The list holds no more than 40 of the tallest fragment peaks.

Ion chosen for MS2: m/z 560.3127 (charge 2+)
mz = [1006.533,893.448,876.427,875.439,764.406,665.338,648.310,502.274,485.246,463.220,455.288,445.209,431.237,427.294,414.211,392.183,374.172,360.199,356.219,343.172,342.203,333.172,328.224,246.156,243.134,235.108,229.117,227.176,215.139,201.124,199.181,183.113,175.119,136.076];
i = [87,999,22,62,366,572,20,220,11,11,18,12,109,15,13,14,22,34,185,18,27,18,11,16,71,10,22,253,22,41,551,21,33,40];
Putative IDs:
1. IIEVYAANAR	almost certain, 99%
Mods: none | Elemental formula: C50H82N14O15 | Monoisotopic mass: 1118.6084 Da | Precursor mass error: +2.2 ppm | Bonds covered: 9 of 9 | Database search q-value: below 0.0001 | Neutral mass: 1118.611 Da | Residues whose order the peaks leave open: none
Ion assignments:
y1	175.119
y2	246.156
y3	360.199
y4	431.237
y5	502.274
y6	665.338
y6(2+)	333.172
y7	764.406
y8	893.448
y9	1006.533
b2	227.176
b3	356.219
b4	455.288
y3-NH3	343.172
y4-NH3	414.211
y5-NH3	485.246
y6-NH3	648.310
y8-H2O	875.439
y8-NH3	876.427
a2	199.181
a3	328.224
a4	427.294
EV-CO internal	201.124
IE-CO internal	215.139
EV internal	229.117
YA internal	235.108
IE internal	243.134
IEV internal	342.203
EVY-H2O internal	374.172
EVY internal	392.183
EVYA internal	463.220
Imm-Y	136.076

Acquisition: The origin of the sample is Moorella thermoacetica ATCC 39073. Sample conditions: strain: ATCC 39073. Digestion was done with trypsin. Spectra from Orbitrap Fusion Lumos, fragmentation method HCD.